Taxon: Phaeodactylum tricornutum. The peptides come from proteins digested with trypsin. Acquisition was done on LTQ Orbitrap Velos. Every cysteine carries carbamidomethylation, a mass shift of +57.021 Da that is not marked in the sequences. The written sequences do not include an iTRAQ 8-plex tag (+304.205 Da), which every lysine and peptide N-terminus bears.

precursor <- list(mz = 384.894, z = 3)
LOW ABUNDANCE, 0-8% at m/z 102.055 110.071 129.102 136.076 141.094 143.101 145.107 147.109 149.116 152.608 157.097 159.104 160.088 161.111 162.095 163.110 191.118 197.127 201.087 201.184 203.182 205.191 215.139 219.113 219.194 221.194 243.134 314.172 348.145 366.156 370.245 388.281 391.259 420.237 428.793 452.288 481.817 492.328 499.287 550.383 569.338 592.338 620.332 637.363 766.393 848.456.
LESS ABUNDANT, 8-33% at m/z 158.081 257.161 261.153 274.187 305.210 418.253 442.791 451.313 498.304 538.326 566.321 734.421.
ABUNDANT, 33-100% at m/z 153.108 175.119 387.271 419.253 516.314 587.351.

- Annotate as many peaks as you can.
  y1 = 175.12; y2 = 274.19; y3 = 387.27; y4 = 516.31; y5 = 587.35; y6 = 734.42; b1 = 419.25; b2 = 566.32; b3 = 637.36; y2-NH3 = 257.16; y3-NH3 = 370.25; y4-H2O = 498.30; y4-NH3 = 499.29; y5-H2O = 569.34; b3-NH3 = 620.33; a1 = 391.26; a2 = 538.33; int(FA-CO) = 191.12; int(AE) = 201.09; int(EL-CO) = 215.14; int(FA) = 219.11; int(EL) = 243.13; int(AEL) = 314.17; Imm-E = 102.06; tag ion = 305.21

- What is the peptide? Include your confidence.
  {"NFAELVR": 0.99}

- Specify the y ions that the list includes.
  y1, y2, y3, y4, y5 and y6.